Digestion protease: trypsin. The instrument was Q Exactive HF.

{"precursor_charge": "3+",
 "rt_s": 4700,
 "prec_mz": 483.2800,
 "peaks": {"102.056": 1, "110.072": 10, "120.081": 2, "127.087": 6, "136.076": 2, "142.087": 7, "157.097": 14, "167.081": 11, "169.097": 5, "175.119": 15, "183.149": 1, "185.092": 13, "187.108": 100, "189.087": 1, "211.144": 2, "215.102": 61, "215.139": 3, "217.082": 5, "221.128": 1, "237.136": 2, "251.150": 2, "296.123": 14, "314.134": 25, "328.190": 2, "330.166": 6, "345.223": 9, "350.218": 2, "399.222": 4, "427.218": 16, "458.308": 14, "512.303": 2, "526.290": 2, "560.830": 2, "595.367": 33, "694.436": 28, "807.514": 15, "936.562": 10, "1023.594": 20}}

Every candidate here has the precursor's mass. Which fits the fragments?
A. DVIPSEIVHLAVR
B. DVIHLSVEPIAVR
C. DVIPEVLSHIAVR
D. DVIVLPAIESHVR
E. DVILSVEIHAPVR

It is A, DVIPSEIVHLAVR.

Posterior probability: 99%
What each peak is: [(175.119, "y1"), (345.223, "y3"), (458.308, "y4"), (595.367, "y5"), (694.436, "y6"), (807.514, "y7"), (936.562, "y8"), (1023.594, "y9"), (512.303, "y9^2+"), (560.830, "y10^2+"), (215.102, "b2"), (328.190, "b3"), (187.108, "a2"), (157.097, "internal PS-CO"), (167.081, "internal PS-H2O"), (183.149, "internal IP-CO"), (185.092, "internal PS"), (189.087, "internal SE-CO"), (211.144, "internal IP"), (217.082, "internal SE"), (237.136, "internal VH"), (251.150, "internal HL"), (296.123, "internal PSE-H2O"), (314.134, "internal PSE"), (330.166, "internal SEI"), (350.218, "internal IVH"), (427.218, "internal IPSE"), (526.290, "internal PSEIV"), (102.056, "imm. E"), (110.072, "imm. H")]